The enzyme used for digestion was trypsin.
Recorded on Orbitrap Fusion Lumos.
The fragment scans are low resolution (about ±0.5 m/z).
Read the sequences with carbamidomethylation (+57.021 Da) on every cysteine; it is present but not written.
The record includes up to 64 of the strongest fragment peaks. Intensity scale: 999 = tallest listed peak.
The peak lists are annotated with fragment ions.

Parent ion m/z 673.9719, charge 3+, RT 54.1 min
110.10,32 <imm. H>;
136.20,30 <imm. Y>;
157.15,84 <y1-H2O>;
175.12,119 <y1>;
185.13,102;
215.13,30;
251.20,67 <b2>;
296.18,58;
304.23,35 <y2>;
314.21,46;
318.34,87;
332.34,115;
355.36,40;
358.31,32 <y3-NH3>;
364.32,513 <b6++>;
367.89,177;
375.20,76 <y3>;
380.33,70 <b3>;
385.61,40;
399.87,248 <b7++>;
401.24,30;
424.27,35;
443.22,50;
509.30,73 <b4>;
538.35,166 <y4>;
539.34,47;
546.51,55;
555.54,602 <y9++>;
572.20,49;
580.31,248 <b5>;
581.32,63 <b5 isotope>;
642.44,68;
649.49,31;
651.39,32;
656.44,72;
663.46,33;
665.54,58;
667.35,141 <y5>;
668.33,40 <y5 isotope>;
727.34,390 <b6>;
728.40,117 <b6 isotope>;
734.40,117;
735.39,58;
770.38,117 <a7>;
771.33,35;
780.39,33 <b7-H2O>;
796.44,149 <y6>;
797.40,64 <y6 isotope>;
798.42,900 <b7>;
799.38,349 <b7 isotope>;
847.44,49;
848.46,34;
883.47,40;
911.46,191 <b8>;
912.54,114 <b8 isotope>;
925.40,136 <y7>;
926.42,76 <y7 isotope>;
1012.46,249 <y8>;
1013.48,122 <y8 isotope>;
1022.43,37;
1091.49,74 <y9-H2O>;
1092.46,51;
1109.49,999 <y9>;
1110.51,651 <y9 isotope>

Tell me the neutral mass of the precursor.
By the relation M = (m/z − 1.00728) × 3, M is 2018.894 Da.

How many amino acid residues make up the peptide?
17 residues in total.

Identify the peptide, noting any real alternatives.
LHEEAM[Oxidation]ALPSEEEYAER, 99%

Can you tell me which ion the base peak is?
The peak at m/z 1109.49 belongs to y9, i.e. the last 9 residues (PSEEEYAER), charge 1+.

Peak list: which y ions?
y1, y2, y3, y4, y5, y6, y7, y8 and y9.

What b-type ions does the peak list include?
b2, b3, b4, b5, b6, b7 and b8.

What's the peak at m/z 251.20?
The peak at m/z 251.20 is assigned to b2, which represents the first 2 residues (LH), charge 1+.